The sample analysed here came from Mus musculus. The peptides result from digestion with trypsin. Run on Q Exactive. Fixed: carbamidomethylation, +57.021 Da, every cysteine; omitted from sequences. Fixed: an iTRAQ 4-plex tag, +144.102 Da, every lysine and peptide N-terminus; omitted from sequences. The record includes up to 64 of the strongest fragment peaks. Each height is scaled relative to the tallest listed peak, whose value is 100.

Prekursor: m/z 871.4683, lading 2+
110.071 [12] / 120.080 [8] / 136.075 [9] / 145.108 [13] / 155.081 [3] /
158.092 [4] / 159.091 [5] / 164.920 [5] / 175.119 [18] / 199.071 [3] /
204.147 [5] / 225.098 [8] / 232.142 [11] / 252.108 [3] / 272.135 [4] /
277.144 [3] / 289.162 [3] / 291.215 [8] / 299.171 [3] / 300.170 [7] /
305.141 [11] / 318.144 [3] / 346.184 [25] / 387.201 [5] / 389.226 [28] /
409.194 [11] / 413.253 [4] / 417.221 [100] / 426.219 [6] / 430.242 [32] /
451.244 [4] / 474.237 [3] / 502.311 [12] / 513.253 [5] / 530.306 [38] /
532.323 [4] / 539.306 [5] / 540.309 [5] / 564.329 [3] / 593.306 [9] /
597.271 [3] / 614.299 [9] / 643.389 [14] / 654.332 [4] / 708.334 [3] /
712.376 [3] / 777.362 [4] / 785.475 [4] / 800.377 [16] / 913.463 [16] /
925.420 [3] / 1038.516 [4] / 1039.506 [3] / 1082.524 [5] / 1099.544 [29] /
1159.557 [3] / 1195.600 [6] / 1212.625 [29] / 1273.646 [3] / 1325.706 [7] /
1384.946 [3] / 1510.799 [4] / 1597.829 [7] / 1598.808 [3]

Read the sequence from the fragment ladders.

The precursor sits at m/z 871.4683 with charge 2+, so the neutral mass is 1740.922 Da.

From a start of water plus a proton (19.018), the y ions read from the C-terminal end:
y1 175.119: +156.101 = R
y2 289.162: +114.043 = N
y3 426.219: +137.057 = H
y4 513.253: +87.034 = S
y5 614.299: +101.046 = T
y6 800.377: +186.078 = W
y7 913.463: +113.086 = L/I
y8 1099.544: +186.081 = W
y9 1212.625: +113.081 = L/I
y10 1325.706: +113.081 = L/I
y12 1510.799: +185.093 = a gap consistent with A + N, or G + Q
Final y -> MH+: 231.13 = S with the terminal +144.10

The b series goes from the N-terminus, and its starting value is a proton (1.007):
b1 232.142: +231.135 = S with the terminal +144.10
b2 346.184: +114.042 = N
b3 417.221: +71.037 = A
b4 530.306: +113.085 = L/I
b5 643.389: +113.083 = L/I

Peptide match SNAILWLWTSHNR; calc. mass 1740.918 Da. The ladders do not distinguish L from I.

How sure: 99%
Interpreted peaks: 110.071 Imm-H; 145.108 intact tag; 158.092 y1-17; 159.091 Imm-W; 175.119 y1; 204.147 a1; 225.098 internal SH; 232.142 b1; 252.108 internal HN; 272.135 y2-17; 289.162 y2; 299.171 internal NAI; 300.170 internal LW; 346.184 b2; 389.226 a3; 409.194 y3-17; 413.253 internal ILW; 417.221 b3; 426.219 y3; 502.311 a4; 513.253 y4; 530.306 b4; 597.271 y5-17; 614.299 y5; 643.389 b5; 800.377 y6; 913.463 y7; 1082.524 y8-17; 1099.544 y8; 1195.600 y9-17; 1212.625 y9; 1325.706 y10; 1510.799 y12